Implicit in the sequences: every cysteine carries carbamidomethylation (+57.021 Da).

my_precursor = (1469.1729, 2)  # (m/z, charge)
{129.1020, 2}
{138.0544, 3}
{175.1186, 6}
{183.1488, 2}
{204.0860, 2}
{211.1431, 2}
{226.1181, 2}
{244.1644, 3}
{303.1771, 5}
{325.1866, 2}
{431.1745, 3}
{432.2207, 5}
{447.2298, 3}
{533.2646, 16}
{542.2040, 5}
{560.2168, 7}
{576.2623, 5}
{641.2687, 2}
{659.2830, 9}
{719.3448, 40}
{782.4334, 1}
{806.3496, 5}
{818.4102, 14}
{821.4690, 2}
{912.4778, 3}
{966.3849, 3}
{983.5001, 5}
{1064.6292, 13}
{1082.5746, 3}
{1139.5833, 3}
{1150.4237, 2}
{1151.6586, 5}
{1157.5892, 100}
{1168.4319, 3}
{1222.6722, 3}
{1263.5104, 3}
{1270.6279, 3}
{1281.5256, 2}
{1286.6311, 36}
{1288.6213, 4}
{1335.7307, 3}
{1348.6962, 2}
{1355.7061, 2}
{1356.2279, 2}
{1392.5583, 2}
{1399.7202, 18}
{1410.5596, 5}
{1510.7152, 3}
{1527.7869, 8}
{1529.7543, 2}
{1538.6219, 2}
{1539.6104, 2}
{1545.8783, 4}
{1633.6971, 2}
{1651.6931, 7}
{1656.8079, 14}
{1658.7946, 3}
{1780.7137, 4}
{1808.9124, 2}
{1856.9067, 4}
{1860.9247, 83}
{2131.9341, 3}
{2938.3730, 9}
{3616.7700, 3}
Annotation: 175.1186 y1; 303.1771 y2; 431.1745 b4; 432.2207 y3; 533.2646 y4; 542.2040 b5-H2O; 560.2168 b5; 641.2687 b6-H2O; 659.2830 b6; 719.3448 y5; 806.3496 b7; 818.4102 y6; 966.3849 b8; 1139.5833 y9-H2O; 1150.4237 b10-H2O; 1157.5892 y9; 1168.4319 b10; 1263.5104 b11-H2O; 1281.5256 b11; 1286.6311 y10; 1392.5583 b12-H2O; 1399.7202 y11; 1410.5596 b12; 1527.7869 y12; 1538.6219 b13; 1633.6971 b14-H2O; 1651.6931 b14; 1656.8079 y13; 1780.7137 b15; 1856.9067 y15
Candidates, best first: {"DLDSEVFCDSLEQLEPELVWTEQR": 0.99}
Calculated monoisotopic mass: 2936.3386 Da | Precursor error: -2.5 ppm | Matched intensity: 63% | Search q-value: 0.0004 | Taxon: Homo sapiens | Stretches of unproven order: D1-S4, P16-L18

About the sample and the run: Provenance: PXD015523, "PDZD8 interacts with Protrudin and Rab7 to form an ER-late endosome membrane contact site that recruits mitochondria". Sample: Homo sapiens. Sample details: strain: HCT116; material: cells; treatment: DSP crosslinking; extract: immunoprecipitation, on-bead tryptic digest. The protease here was trypsin. The spectra were recorded on Q Exactive Plus. Fragments with a clear isotope pattern were recalculated as singly charged ions.